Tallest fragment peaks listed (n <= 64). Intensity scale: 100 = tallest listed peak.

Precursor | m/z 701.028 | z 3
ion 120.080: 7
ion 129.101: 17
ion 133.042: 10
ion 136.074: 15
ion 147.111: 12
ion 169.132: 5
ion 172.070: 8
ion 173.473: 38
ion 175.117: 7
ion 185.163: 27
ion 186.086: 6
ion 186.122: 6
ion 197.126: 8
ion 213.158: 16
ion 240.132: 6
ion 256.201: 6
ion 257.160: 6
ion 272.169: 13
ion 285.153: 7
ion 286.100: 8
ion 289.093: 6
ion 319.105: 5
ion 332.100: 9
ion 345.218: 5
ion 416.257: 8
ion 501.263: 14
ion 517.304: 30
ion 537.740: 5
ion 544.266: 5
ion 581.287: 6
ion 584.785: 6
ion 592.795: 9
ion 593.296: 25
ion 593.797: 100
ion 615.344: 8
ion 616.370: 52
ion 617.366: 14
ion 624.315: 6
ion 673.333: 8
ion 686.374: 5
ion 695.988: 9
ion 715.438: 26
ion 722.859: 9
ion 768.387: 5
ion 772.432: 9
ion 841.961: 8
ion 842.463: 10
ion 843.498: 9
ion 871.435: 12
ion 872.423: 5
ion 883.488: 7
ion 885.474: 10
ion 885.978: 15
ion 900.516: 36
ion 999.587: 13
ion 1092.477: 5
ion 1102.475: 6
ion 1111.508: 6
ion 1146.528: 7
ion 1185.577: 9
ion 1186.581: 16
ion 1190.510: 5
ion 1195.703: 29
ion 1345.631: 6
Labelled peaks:
- 616.37: y6
- 900.52: y9
- 517.30: y5
- 1195.70: y12
- 715.44: y7
- 885.98: y17 2+ iso1
- 999.59: y10
- 885.47: y17 2+
- 133.04: imm C(cam)
- 842.46: y16 2+ iso1
- 332.10: b3
- 843.50: y8
- 172.07: b2
- 841.96: y16 2+
- 416.26: y4
- 285.15: VGQ internal
- 883.49: y9-NH3
- 175.12: y1
- 1102.48: b10
- 319.11: C[Carbamidomethyl]SA internal
- 345.22: y3
Rank 1: GNC[Carbamidomethyl]SAC[Carbamidomethyl]QKPVVGQVVTALGR, 0.99
Modified residues: carbamidomethylation on C3 and carbamidomethylation on C6
Monoisotopic mass: 2100.0568 Da
Intensity explained: 38%
Bonds covered: 13 of 19
From protein: Transforming growth factor beta-1-induced transcript 1 protein (H4Q32_016732, A0ABQ8M6V9)

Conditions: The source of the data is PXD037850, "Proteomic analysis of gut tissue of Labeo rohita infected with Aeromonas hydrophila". The biological material was derived from Labeo rohita. Digestion protease: trypsin. Mass spectrometer Orbitrap Fusion, fragmentation HCD.